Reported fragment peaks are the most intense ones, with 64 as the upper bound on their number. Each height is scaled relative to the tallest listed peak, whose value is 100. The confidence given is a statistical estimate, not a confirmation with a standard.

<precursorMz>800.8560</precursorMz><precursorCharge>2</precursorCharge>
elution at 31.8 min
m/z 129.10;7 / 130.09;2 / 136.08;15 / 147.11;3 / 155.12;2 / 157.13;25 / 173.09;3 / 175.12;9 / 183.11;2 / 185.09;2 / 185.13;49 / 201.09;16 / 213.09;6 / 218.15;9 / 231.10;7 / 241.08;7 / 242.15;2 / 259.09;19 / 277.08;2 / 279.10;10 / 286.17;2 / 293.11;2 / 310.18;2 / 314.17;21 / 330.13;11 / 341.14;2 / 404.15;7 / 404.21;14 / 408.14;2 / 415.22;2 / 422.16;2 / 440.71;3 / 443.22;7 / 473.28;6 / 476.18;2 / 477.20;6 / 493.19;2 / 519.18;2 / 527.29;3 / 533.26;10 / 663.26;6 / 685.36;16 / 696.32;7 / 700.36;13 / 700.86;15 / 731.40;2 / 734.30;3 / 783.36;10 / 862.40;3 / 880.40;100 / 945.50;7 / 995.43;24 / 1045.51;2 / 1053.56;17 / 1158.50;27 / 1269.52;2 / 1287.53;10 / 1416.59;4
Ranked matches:
- LAEEYDPSYEGEAK: 0.99
Elemental formula: C70H101N15O28; Calculated monoisotopic mass: 1599.6940 Da; Intensity explained: 81%; Cleavages seen: 11 of 13; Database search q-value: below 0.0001; Taxon: Myxococcus xanthus
Assignments: 147.11 y1, 218.15 y2, 404.21 y4, 533.26 y5, 696.32 y6, 783.36 y7, 880.40 y8, 440.71 y8^2, 995.43 y9, 1158.50 y10, 1287.53 y11, 1416.59 y12, 185.13 b2, 314.17 b3, 443.22 b4, 129.10 y1-18, 130.09 y1-17, 862.40 y8-18, 1269.52 y11-18, 157.13 a2, 286.17 a3, 415.22 a4, 173.09 internal AE-28, 185.09 internal PS, 201.09 internal AE, 213.09 internal DP, 231.10 internal EE-28, 241.08 internal EE-18, 259.09 internal EE, 279.10 internal YD, 293.11 internal EY, 330.13 internal AEE, 404.15 internal EEY-18, 408.14 internal EYD, 422.16 internal EEY, 477.20 internal PSYE, 493.19 internal AEEY, 663.26 internal PSYEGE, 136.08 imm Y

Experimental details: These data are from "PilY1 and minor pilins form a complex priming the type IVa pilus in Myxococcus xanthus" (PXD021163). The specimen is from Myxococcus xanthus DK 1622. Sample conditions: strain: DK1622 derivative. Digestion was done with trypsin. For these measurements the instrument was Q Exactive.